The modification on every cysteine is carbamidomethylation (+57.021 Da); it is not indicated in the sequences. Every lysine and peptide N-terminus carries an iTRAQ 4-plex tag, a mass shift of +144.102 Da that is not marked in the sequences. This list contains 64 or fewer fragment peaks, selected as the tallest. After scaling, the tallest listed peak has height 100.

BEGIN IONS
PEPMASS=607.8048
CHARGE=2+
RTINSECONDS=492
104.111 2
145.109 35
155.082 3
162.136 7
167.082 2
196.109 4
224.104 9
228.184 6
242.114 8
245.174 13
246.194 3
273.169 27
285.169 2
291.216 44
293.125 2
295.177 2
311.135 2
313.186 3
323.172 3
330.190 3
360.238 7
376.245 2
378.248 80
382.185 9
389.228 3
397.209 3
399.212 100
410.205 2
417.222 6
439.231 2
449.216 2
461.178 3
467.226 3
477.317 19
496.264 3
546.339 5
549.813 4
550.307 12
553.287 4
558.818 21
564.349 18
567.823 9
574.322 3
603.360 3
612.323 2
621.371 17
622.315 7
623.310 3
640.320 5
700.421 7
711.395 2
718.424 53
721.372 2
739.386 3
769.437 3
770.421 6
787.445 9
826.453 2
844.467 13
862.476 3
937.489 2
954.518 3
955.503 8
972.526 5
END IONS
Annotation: 145.109 -> cleaved tag, 155.082 -> internal-PG, 224.104 -> internal-PGS-18, 242.114 -> internal-PGS, 245.174 -> a1, 273.169 -> b1, 291.216 -> y1, 330.190 -> b2, 360.238 -> y2-18, 378.248 -> y2, 399.212 -> b3-98, 477.317 -> y3, 496.264 -> b4-98, 546.339 -> y4-18, 553.287 -> b5-98, 558.818 -> prec-98^2, 564.349 -> y4, 603.360 -> y5-18, 621.371 -> y5, 640.320 -> b6-98, 718.424 -> y6, 739.386 -> b7-98, 787.445 -> y7-98, 844.467 -> y8-98
Candidate sequences: {"QGS[Phospho]PGSVSK": "99%"}
Modifications: phosphorylation on S3 | Chemical formula: C42[13C]6H84N13[15N]2O19P | Backbone bonds with an ion: 8 of 8 | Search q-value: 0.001 | From protein: Insulin-like growth factor 2 mRNA-binding protein 3 (IGF2BP3, O00425) | Residues: 182-190 | Protein's organism: Homo sapiens | Order not shown by the fragments: none

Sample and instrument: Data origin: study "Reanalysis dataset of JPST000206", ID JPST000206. Sample source (organism): Homo sapiens. Quantitative phosphoproteomics comparing a metastatic clone of the colorectal cancer cell line HCT116 with its non-metastatic parent clone. Digestion: trypsin. Instrument used: LTQ Orbitrap Velos.